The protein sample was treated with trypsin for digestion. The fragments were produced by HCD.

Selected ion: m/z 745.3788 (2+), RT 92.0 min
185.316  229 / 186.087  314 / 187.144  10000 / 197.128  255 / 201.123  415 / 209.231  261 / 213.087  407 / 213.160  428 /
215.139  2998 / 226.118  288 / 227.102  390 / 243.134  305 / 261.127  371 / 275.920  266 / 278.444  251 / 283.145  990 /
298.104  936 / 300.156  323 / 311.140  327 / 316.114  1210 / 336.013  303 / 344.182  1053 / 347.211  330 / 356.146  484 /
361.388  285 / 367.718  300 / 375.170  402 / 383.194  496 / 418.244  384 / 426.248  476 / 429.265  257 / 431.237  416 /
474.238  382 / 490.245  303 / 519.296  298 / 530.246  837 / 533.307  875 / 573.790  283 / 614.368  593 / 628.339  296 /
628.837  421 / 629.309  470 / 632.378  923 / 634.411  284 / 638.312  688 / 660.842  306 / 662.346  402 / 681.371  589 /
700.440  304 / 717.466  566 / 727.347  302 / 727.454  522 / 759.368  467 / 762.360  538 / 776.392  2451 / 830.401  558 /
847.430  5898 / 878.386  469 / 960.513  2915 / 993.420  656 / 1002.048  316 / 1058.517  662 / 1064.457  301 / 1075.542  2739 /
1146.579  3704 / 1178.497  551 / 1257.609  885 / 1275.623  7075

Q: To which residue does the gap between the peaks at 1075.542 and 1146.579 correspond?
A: The residue matching the gap of 71.037 is alanine (A), residue mass 71.037.

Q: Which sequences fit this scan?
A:
1. TIEADIANETKER [99%]

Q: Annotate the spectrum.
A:
* 186.087 = internal-AN
* 187.144 = a2
* 197.128 = b2-H2O
* 215.139 = b2
* 243.134 = internal-IE
* 298.104 = internal-EAD-H2O
* 300.156 = internal-ADI
* 316.114 = internal-EAD
* 344.182 = b3
* 530.246 = b5
* 533.307 = y4
* 573.790 = y10++
* 629.309 = y11-H2O++
* 638.312 = y11++
* 662.346 = y5
* 759.368 = y6-NH3
* 776.392 = y6
* 830.401 = y7-NH3
* 847.430 = y7
* 960.513 = y8
* 1075.542 = y9
* 1146.579 = y10
* 1257.609 = y11-H2O
* 1275.623 = y11

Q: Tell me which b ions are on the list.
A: b2, b3 and b5.

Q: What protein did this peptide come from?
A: Bacteriochlorophyll a protein (fmoA, Q46393), residues 83 to 95.